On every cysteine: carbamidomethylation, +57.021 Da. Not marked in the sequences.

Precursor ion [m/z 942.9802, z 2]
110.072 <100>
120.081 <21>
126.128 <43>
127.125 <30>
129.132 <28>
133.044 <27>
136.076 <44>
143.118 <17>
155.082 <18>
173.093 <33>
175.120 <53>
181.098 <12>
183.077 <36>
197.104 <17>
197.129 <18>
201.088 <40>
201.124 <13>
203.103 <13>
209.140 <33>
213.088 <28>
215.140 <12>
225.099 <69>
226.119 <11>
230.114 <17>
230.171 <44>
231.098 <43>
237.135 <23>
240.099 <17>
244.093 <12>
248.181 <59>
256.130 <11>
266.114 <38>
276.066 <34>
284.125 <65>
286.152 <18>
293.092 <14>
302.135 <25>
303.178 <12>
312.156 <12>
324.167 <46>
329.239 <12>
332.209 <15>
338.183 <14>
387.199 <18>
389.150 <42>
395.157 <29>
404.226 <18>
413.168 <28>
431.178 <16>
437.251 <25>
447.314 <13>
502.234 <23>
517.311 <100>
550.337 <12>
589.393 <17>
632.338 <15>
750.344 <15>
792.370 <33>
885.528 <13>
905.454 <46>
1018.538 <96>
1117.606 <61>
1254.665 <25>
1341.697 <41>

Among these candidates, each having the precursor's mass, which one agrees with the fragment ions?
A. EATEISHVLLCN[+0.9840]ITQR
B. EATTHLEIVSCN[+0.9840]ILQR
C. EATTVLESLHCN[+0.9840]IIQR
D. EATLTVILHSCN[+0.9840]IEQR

A
Matched b and y fragment ions: 14 for A, 4 for B, 5 for C and 4 for D.

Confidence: firm
Fragment assignments:
m/z 175.120: y(1)
m/z 303.178: y(2)
m/z 404.226: y(3)
m/z 517.311: y(4)
m/z 632.338: y(5)
m/z 792.370: y(6)
m/z 905.454: y(7)
m/z 1018.538: y(8)
m/z 1117.606: y(9)
m/z 1254.665: y(10)
m/z 1341.697: y(11)
m/z 201.088: b(2)
m/z 302.135: b(3)
m/z 431.178: b(4)
m/z 286.152: y(2)-NH3
m/z 387.199: y(3)-NH3
m/z 183.077: b(2)-H2O
m/z 284.125: b(3)-H2O
m/z 413.168: b(4)-H2O
m/z 750.344: b(7)-H2O
m/z 173.093: a(2)
m/z 197.104: internal-SH-CO
m/z 197.129: internal-IT-H2O
m/z 201.124: internal-IS
m/z 203.103: internal-TE-CO
m/z 209.140: internal-HV-CO
m/z 213.088: internal-TE-H2O
m/z 215.140: internal-IT
m/z 225.099: internal-SH
m/z 230.114: internal-TQ
m/z 231.098: internal-TE
m/z 237.135: internal-HV
m/z 276.066: internal-CN[+0.9840]
m/z 324.167: internal-SHV
m/z 338.183: internal-ISH
m/z 389.150: internal-LCN[+0.9840]
m/z 437.251: internal-ISHV
m/z 502.234: internal-LLCN[+0.9840]
m/z 110.072: immonium H
m/z 133.044: immonium C(cam)